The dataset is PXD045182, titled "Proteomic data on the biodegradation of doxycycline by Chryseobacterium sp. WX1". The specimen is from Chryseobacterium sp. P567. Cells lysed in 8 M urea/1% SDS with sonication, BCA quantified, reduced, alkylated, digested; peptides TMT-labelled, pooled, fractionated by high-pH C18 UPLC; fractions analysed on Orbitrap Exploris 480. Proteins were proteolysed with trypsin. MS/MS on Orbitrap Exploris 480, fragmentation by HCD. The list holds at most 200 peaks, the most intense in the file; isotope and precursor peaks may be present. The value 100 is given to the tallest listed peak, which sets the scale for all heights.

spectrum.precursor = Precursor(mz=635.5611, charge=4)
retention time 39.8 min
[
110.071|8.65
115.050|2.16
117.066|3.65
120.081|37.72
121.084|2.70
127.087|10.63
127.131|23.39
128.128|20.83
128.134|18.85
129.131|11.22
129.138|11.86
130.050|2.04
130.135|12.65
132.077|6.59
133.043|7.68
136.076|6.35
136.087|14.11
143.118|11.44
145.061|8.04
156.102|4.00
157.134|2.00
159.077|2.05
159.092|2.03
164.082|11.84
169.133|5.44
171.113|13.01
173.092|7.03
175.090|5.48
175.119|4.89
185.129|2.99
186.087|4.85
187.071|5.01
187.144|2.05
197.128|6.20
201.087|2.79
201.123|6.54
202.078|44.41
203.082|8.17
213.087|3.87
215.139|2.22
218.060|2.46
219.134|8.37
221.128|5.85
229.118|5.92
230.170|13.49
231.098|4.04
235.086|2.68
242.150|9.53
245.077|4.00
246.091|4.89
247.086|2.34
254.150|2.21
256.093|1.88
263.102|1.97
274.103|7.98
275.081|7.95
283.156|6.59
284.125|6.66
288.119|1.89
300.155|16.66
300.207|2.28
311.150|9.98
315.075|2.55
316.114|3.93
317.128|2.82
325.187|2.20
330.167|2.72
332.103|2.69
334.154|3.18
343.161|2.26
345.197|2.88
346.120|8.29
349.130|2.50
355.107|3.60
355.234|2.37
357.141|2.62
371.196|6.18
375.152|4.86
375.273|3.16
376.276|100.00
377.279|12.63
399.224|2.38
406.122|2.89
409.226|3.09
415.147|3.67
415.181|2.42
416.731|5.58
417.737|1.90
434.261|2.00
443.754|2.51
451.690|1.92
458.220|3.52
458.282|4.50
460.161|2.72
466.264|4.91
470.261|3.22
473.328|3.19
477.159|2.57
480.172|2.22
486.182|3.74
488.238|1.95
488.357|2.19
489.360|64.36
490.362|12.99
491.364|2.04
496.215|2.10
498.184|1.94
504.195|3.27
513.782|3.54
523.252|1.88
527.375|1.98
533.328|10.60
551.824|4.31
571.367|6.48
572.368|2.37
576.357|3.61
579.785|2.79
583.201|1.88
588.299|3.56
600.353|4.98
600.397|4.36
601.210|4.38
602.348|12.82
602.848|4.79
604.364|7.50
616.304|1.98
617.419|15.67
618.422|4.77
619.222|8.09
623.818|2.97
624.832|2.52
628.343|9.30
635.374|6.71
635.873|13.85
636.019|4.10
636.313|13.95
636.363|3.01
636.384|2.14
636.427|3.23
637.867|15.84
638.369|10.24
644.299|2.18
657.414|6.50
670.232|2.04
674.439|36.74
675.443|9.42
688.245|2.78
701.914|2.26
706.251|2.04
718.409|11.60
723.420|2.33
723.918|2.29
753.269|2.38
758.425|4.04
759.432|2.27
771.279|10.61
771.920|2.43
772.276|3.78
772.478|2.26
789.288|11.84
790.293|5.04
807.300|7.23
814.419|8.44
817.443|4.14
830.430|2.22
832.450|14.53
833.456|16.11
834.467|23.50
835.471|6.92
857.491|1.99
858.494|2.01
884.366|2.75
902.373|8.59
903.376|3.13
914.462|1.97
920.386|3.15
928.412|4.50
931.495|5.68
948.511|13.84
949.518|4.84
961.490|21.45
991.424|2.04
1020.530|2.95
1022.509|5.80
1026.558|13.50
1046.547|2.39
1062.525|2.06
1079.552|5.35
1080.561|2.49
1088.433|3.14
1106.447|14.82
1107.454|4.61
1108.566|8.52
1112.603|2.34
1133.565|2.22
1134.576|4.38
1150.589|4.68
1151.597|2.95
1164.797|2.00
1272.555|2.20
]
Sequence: SGETEDSTIADLAVAMNC(+57.02)GQIK(+229.16) (confidence 99%)
Modified residues: carbamidomethylation on C18 and a TMT 6/10/11-plex tag on K22
Formula: C101[13C]4H176N27[15N]O40S2
Calculated monoisotopic mass: 2538.2145 Da
Precursor mass error: +0.3 ppm
Matched intensity: 46%
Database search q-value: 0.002
Observed mass: 2538.215 Da
Labelled peaks: 117.066 a(2); 127.131 reporter; 128.128 reporter; 128.134 reporter; 129.131 reporter; 129.138 reporter; 130.135 reporter; 133.043 immonium C(cam); 145.061 b(2); 230.170 intact tag; 242.150 internal AVA; 256.093 b(3)-H2O; 274.103 b(3); 288.119 internal GET; 300.155 internal IAD; 317.128 internal AMN; 332.103 internal NC(+57.02)G; 346.120 internal C(+57.02)GQ; 355.234 internal LAVA; 357.141 b(4)-H2O; 375.152 b(4); 376.276 y(1); 377.279 y(1) isotope; 399.224 internal DLAV; 406.122 internal MNC(+57.02); 409.226 y(5)-NH3²⁺; 460.161 internal NC(+57.02)GQ; 477.159 internal AMNC(+57.02); 486.182 b(5)-H2O; 489.360 y(2); 490.362 y(2) isotope; 491.364 y(2) 2nd isotope; 504.195 b(5); 600.397 y(3)-NH3; 601.210 b(6)-H2O; 617.419 y(3); 618.422 y(3) isotope; 619.222 b(6); 657.414 y(4)-NH3; 674.439 y(4); 675.443 y(4) isotope; 688.245 b(7)-H2O; 706.251 b(7); 789.288 b(8)-H2O; 790.293 b(8)-H2O isotope; 807.300 b(8); 817.443 y(5)-NH3; 834.467 y(5); 835.471 y(5) isotope; 902.373 b(9)-H2O; 903.376 b(9)-H2O isotope; 920.386 b(9); 931.495 y(6)-NH3; 948.511 y(6); 949.518 y(6) isotope; 991.424 b(10); 1062.525 y(7)-NH3; 1079.552 y(7); 1080.561 y(7) isotope; 1088.433 b(11)-H2O; 1106.447 b(11); 1107.454 b(11) isotope; 1133.565 y(19)²⁺; 1150.589 y(8); 1151.597 y(8) isotope; 1272.555 b(13)-H2O